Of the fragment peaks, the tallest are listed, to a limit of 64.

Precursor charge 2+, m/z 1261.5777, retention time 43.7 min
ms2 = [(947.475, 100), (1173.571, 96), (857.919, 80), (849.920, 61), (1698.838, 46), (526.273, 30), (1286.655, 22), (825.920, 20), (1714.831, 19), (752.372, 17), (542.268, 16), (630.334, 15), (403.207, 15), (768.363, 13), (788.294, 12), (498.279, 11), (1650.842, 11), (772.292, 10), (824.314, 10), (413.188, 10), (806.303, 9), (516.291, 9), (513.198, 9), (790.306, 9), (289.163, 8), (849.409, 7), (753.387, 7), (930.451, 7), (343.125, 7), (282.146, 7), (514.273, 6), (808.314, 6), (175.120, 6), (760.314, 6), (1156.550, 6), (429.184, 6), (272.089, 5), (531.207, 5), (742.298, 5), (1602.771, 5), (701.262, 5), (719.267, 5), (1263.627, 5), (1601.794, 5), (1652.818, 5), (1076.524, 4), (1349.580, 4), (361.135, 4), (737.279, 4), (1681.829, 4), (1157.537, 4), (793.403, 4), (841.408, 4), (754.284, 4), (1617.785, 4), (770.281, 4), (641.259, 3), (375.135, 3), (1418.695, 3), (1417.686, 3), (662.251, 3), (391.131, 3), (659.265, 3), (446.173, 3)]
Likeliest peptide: DSSASTMGAPPSM[+15.9949]LPEPGYNINNR
Assignment confidence: medium, 80%
Competing matches: DSSASTM[+15.9949]GAPPSMLPEPGYNINNR (very low, 20%)
Precursor neutral mass: 2521.141 Da
Fragment assignments (best match): 175.120 is y1; 272.089 is b3-H2O; 282.146 is int(PPS); 289.163 is y2; 343.125 is b4-H2O; 361.135 is b4; 403.207 is y3; 429.184 is int(PPSM[+15.9949]); 498.279 is y4-H2O; 516.291 is y4; 531.207 is b6-H2O; 542.268 is int(PPSM[+15.9949]L); 630.334 is y5; 662.251 is b7-H2O; 719.267 is b8-H2O; 737.279 is b8; 790.306 is b9-H2O; 793.403 is y6; 808.314 is b9; 825.920 is y15-CH4SO++; 849.409 is y15-NH3++; 857.919 is y15++; 930.451 is y8-NH3; 947.475 is y8; 1076.524 is y9; 1156.550 is y10-NH3; 1173.571 is y10; 1286.655 is y11; 1349.580 is b14; 1617.785 is y14; 1650.842 is y15-CH4SO; 1714.831 is y15

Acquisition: The sample analysed here came from Homo sapiens. Proteolysis: trypsin. Fragmentation used: HCD.